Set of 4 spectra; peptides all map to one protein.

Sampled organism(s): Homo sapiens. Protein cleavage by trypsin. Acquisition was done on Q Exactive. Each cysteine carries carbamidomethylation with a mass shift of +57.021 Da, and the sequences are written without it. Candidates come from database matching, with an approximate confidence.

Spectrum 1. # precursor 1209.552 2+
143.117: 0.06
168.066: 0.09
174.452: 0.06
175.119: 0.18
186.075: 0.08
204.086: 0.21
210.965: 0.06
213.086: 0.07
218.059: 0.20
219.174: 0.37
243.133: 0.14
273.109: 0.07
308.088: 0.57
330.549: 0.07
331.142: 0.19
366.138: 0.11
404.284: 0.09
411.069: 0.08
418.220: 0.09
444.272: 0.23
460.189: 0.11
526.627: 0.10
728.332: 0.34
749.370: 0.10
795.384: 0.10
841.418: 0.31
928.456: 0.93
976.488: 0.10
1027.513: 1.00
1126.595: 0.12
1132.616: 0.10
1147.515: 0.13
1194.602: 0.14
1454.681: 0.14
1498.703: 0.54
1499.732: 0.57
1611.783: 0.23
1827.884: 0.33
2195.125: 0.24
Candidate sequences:
1) GCIEMDTLNEEVVSLYNFER, probability 99%
Ions assigned:
* 175.119 = y1
* 728.332 = y5
* 841.418 = y6
* 928.456 = y7
* 1027.513 = y8
* 1126.595 = y9
* 1498.703 = y12
* 1611.783 = y13
* 1827.884 = y15
* 218.059 = b2
* 331.142 = b3
* 460.189 = b4
* 243.133 = int(IE)

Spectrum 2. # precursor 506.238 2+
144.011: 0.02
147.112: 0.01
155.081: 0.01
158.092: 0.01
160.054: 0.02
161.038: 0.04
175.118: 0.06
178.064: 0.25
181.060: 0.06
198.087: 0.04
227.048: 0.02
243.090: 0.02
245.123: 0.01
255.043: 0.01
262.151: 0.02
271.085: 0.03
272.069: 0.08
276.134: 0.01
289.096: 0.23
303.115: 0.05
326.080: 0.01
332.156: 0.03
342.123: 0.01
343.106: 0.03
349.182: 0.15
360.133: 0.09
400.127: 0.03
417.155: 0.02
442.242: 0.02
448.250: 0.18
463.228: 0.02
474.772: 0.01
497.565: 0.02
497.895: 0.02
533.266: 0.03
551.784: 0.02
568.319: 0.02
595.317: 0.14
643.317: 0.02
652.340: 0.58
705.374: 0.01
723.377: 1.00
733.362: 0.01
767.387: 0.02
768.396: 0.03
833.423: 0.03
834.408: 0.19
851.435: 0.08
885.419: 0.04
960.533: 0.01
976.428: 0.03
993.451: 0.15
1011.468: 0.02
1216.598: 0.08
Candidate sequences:
1) CQAGFVSSR, probability 99%
Ions assigned:
* 175.118 = y1
* 262.151 = y2
* 349.182 = y3
* 448.250 = y4
* 595.317 = y5
* 652.340 = y6
* 723.377 = y7
* 851.435 = y8
* 289.096 = b2
* 360.133 = b3
* 417.155 = b4
* 158.092 = y1-NH3
* 245.123 = y2-NH3
* 332.156 = y3-NH3
* 833.423 = y8-H2O
* 834.408 = y8-NH3
* 271.085 = b2-H2O
* 272.069 = b2-NH3
* 342.123 = b3-H2O
* 343.106 = b3-NH3
* 400.127 = b4-NH3
* 1011.468 = precursor
* 276.134 = int(AGF)

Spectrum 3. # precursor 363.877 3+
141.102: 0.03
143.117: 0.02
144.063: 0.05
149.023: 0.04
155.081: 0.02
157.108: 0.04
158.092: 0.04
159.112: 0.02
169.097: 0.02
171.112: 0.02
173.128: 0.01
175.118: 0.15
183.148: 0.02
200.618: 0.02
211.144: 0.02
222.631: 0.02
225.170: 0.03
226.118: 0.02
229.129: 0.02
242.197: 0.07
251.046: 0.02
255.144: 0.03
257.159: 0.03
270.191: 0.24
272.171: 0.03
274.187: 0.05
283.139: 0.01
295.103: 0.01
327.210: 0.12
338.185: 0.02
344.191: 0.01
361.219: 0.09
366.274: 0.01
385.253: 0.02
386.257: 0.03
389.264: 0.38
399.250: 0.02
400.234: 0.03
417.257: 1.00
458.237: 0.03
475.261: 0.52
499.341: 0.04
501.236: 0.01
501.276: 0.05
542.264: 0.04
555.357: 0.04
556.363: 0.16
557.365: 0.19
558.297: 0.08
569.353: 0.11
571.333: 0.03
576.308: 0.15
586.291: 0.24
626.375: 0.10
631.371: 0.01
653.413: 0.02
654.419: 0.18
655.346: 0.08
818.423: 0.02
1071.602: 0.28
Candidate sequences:
1) RLFPTGGSVR, probability 99%
Ions assigned:
* 175.118 = y1
* 274.187 = y2
* 361.219 = y3
* 475.261 = y5
* 576.308 = y6
* 270.191 = b2
* 417.257 = b3
* 157.108 = y1-H2O
* 158.092 = y1-NH3
* 257.159 = y2-NH3
* 344.191 = y3-NH3
* 458.237 = y5-NH3
* 229.129 = y5-H2O^2+
* 558.297 = y6-H2O
* 399.250 = b3-H2O
* 400.234 = b3-NH3
* 200.618 = b3-NH3^2+
* 242.197 = a2
* 389.264 = a3

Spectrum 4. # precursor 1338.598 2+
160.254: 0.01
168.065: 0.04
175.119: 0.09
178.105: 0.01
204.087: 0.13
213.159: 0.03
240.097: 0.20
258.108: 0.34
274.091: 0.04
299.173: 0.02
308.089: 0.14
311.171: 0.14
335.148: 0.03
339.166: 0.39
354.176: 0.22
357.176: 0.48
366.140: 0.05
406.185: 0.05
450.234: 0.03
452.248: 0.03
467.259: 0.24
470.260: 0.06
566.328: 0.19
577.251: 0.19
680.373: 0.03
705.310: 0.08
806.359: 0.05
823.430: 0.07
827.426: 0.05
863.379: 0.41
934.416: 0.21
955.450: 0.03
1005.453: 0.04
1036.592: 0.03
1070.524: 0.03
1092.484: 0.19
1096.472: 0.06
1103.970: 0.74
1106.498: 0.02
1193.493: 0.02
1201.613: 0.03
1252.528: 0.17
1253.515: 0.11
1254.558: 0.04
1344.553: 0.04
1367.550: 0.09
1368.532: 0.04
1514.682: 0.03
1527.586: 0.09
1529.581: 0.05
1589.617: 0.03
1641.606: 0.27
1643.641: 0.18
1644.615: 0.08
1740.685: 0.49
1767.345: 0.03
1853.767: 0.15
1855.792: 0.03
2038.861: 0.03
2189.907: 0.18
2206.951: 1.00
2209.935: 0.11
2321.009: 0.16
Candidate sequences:
1) EQVLPAGQIVNCDCSAAGTQGNACR, probability 99%
Ions assigned:
* 175.119 = y1
* 335.148 = y2
* 406.185 = y3
* 577.251 = y5
* 705.310 = y6
* 806.359 = y7
* 863.379 = y8
* 934.416 = y9
* 1005.453 = y10
* 1092.484 = y11
* 1367.550 = y13
* 1527.586 = y14
* 1641.606 = y15
* 1740.685 = y16
* 1853.767 = y17
* 2038.861 = y19
* 2206.951 = y21
* 1103.970 = y21^2+
* 258.108 = b2
* 357.176 = b3
* 470.260 = b4
* 823.430 = b8
* 2189.907 = y21-NH3
* 240.097 = b2-H2O
* 339.166 = b3-H2O
* 452.248 = b4-H2O
* 213.159 = int(VL)
* 299.173 = int(GQI)
* 354.176 = int(PAGQ)
* 467.259 = int(PAGQI)
* 566.328 = int(PAGQIV)

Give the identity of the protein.
Laminin subunit alpha-5 (LAMA5, O15230).